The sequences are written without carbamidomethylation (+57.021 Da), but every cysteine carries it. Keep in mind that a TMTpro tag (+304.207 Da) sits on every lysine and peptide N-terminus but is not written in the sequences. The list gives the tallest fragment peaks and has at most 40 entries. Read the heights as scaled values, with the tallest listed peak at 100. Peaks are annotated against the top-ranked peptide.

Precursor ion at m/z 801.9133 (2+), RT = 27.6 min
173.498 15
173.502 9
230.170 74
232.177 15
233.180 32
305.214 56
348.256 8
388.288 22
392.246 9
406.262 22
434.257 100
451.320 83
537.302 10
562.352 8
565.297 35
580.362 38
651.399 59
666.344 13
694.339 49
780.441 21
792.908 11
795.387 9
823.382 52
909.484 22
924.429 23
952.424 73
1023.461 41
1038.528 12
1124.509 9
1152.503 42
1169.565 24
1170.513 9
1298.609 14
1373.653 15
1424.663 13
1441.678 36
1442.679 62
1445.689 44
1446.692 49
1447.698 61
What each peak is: y1+ (451.320); y2+ (580.362); y3+ (651.399); y4+ (780.441); y5+ (909.484); y6+ (1038.528); y7+ (1169.565); b1+ (434.257); b2+ (565.297); b3+ (694.339); b4+ (823.382); b5+ (952.424); b6+ (1023.461); b7+ (1152.503); y2-H2O+ (562.352); a1+ (406.262); a2+ (537.302); a3+ (666.344); a4+ (795.387); a5+ (924.429); a7+ (1124.509); precursor-H2O++ (792.908); whole tag (305.214)
Suggested sequence: EMEEEAEK (prob. 0.99)
Modifications: only the fixed ones; Calculated mass: 1601.8104 Da; Precursor error: +1.0 ppm; Bond coverage: 7 of 7; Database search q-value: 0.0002; Source protein: Polyadenylate-binding protein 2 (Pabpn1, A0A8I6A5F1); Location: 124-131; Order not fixed by the main ion series: none

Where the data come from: Sample: Rattus norvegicus. The digest was prepared with trypsin. The instrument was Orbitrap Fusion, and the fragmentation method was HCD.